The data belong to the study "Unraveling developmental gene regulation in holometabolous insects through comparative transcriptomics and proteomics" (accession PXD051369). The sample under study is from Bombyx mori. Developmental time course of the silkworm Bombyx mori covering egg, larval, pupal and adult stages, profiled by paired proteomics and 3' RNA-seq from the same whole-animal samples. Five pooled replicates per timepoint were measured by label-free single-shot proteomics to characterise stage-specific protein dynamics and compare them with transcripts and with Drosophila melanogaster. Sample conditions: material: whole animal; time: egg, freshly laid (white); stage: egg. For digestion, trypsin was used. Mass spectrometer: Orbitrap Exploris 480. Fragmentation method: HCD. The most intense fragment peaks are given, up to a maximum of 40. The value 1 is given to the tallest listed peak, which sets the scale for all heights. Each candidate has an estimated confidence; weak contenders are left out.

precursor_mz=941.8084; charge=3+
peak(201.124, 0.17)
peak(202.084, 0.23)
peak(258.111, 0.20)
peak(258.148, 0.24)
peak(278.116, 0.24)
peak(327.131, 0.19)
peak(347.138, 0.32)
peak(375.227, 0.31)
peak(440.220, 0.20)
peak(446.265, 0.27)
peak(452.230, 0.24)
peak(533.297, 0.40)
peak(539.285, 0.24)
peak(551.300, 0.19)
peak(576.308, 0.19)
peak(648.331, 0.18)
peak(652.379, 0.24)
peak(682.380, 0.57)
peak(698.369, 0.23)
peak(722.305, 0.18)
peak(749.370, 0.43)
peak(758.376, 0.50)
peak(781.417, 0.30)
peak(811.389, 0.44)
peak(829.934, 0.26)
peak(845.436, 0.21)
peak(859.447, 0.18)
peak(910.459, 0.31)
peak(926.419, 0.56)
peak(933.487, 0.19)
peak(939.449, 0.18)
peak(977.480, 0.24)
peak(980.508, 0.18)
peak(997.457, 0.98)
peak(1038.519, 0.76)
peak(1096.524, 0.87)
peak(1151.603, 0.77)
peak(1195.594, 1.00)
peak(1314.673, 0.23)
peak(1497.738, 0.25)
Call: VPNDILEEQLYNSIVVADYDSAVEK
Estimated confidence: 98%
Formula: C125H195N29O45
Mass error: +6.1 ppm
Matched intensity: 69%
Cleavages seen: 16 of 24
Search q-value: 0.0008
Matched peaks: 201.124 is SI internal, 202.084 is NS internal, 258.111 is EQ internal, 258.148 is y2-H2O, 278.116 is YN internal, 327.131 is PND internal, 375.227 is y3, 440.220 is PNDI internal, 446.265 is y4, 533.297 is y5, 539.285 is b5, 648.331 is y6, 652.379 is b6, 781.417 is b7, 811.389 is y7, 910.459 is b8, 926.419 is y8, 997.457 is y9, 1038.519 is b9, 1096.524 is y10, 1151.603 is b10, 1195.594 is y11, 1314.673 is b11, 1497.738 is b13-H2O